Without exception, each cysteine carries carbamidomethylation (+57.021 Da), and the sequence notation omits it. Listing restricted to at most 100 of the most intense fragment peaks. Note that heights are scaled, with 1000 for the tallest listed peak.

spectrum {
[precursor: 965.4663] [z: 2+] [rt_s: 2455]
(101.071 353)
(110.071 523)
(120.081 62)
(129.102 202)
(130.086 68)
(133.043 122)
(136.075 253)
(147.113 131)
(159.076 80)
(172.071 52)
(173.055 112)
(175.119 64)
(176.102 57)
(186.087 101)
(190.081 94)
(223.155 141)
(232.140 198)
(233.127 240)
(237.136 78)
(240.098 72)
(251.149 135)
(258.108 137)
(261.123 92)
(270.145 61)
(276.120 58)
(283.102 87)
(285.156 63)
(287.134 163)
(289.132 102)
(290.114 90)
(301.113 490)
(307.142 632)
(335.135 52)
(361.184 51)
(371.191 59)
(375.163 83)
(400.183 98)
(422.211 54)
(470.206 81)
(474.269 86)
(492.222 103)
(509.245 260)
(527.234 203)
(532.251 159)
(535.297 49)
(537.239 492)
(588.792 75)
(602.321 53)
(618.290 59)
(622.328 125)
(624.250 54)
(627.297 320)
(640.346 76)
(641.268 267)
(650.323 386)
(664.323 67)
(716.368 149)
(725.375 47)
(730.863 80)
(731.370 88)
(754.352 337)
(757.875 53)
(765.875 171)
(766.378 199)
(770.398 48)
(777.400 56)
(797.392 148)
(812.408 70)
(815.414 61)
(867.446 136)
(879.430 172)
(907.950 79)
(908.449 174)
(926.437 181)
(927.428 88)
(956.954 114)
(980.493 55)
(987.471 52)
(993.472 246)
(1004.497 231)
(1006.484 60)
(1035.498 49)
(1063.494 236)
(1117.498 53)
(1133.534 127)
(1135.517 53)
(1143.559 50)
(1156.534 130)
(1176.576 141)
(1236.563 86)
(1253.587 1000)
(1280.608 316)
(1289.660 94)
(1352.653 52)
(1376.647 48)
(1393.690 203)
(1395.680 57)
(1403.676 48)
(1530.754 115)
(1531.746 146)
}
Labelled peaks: 101.07 imm(Q) | 110.07 imm(H) | 120.08 imm(F) | 129.10 y1-H2O | 130.09 y1-NH3 | 133.04 imm(C(cam)) | 136.08 imm(Y) | 147.11 y1 | 172.07 int. NG | 173.06 b2 | 186.09 int. GQ | 223.16 int. HL-CO | 237.14 int. VH | 251.15 int. HL | 283.10 b3-H2O | 285.16 int. GQV | 289.13 y2-H2O | 290.11 y2-NH3 | 301.11 b3 | 307.14 y2 | 335.14 int. NGY | 400.18 b4 | 422.21 int. GQVH | 470.21 y3 | 509.25 a5 | 532.25 b9++ | 537.24 b5 | 588.79 b10++ | 622.33 a6 | 624.25 y5-NH3 | 641.27 y5 | 650.32 b6 | 730.86 b13++ | 731.37 b13++ 13C | 754.35 y6 | 765.88 y12++ | 766.38 y12++ 13C | 797.39 b7 | 815.41 y13++ | 867.45 y7 | 879.43 y14++ | 907.95 y15++ | 926.44 b8 | 956.95 precursor-NH3++ | 987.47 y8-NH3 | 1004.50 y8 | 1035.50 a9 | 1063.49 b9 | 1133.53 y9 | 1176.58 b10 | 1280.61 y10 | 1289.66 b11 | 1376.65 y11-NH3 | 1393.69 y11 | 1530.75 y12 | 1531.75 y12 13C
Possible peptides:
1. DGQVHLFEHILNGYCK | 0.99
Precursor error: -1.2 ppm | Matched intensity: 65% | Bond coverage: 14 of 15 | Organism: Homo sapiens | Neutral mass: 1928.918 Da | Residues whose order the peaks leave open: N12-G13

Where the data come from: Derived from Homo sapiens. Sample details: run type: fraction series; strain: MHCC97H; material: cells; health: hepatocellular carcinoma; method: Q Exactive, data-dependent LC-MS/MS. Which fragmentation method? HCD.